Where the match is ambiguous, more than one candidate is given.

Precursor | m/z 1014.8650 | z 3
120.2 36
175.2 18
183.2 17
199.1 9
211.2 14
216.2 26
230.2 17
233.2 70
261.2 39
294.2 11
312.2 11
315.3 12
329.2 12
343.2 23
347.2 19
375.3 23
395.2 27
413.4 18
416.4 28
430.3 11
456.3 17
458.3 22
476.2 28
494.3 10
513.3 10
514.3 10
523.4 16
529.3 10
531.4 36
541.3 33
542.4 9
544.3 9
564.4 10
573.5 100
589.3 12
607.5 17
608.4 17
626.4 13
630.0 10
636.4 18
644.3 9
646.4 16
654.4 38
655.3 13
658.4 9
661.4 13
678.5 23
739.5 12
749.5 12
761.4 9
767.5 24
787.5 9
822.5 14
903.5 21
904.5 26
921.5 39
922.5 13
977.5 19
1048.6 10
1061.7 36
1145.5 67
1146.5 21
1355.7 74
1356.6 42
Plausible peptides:
  FINTMSQVPTITQLLPLPASEDDDLKR 0.99
Modifications: none
Molecular formula: C134H220N34O44S
Theoretical neutral mass: 3041.5743 Da
Share of listed intensity explained: 63%
Residues the ladder does not order: F1-I2, S6-Q7, P9-L15, S20-E21, L25-K26
Marked peaks:
  120.2 imm(F)
  175.2 y1
  233.2 a2
  261.2 b2
  347.2 a3
  375.3 b3
  416.4 y3
  458.3 b4-H2O
  476.2 b4
  513.3 y4-H2O
  531.4 y4
  573.5 y10++
  589.3 b5-H2O
  607.5 b5
  630.0 y11++
  646.4 y5
  678.5 y12++
  761.4 y6
  822.5 b7
  903.5 b8-H2O
  904.5 b8-NH3
  921.5 b8
  922.5 b8 isotope
  977.5 y8
  1048.6 y9
  1061.7 y19++
  1145.5 y10
  1146.5 y10 isotope
  1355.7 y12
  1356.6 y12 isotope

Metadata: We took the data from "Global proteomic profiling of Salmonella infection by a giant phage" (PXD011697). The sample is from Salmonella phage SPN3US. Recorded for this sample: material: cells; medium: M9CA medium with glucose. The peptides result from digestion with trypsin. Which instrument? Orbitrap Fusion Lumos. The fragment scans are low resolution (about ±0.5 m/z).